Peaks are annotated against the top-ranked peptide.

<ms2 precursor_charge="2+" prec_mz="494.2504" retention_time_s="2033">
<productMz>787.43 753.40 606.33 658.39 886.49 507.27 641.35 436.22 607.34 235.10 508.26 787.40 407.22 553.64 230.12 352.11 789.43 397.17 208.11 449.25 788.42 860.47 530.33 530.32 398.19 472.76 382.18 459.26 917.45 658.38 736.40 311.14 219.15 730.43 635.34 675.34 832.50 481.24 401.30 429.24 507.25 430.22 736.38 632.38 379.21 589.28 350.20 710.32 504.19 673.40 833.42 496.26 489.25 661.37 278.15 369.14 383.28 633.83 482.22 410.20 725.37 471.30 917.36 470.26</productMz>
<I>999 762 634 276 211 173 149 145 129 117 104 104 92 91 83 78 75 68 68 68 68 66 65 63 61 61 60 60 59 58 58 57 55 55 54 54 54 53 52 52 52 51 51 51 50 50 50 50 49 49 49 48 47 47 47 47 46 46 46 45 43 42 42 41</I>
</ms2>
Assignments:
| m/z | ion |
|---|---|
| 278.15 | y2 |
| 436.22 | y4 |
| 507.27 | y5 |
| 606.33 | y6 |
| 753.40 | y7 |
| 382.18 | b3 |
| 481.24 | b4 |
| 489.25 | y5-H2O |
| 736.38 | y7-NH3 |
| 410.20 | int YFV |
Possible peptides:
1) AYFVAGTMK | secure, 99%
Molecular formula: C46H70N10O12S
Precursor mass error: -3.3 ppm
Cleavages seen: 5 of 8
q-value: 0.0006
Taxon: Candidatus Lokiarchaeum
Residues the ladder does not order: A1-Y2, G6-T7, M8-K9

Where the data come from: The material is from Candidatus Lokiarchaeum ossiferum. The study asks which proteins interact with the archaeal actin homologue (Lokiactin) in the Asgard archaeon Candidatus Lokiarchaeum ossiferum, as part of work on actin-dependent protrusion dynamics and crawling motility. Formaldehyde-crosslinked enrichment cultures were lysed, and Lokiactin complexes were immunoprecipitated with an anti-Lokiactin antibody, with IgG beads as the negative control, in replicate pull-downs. Peptides were generated by digestion with trypsin. Spectra were acquired on timsTOF HT.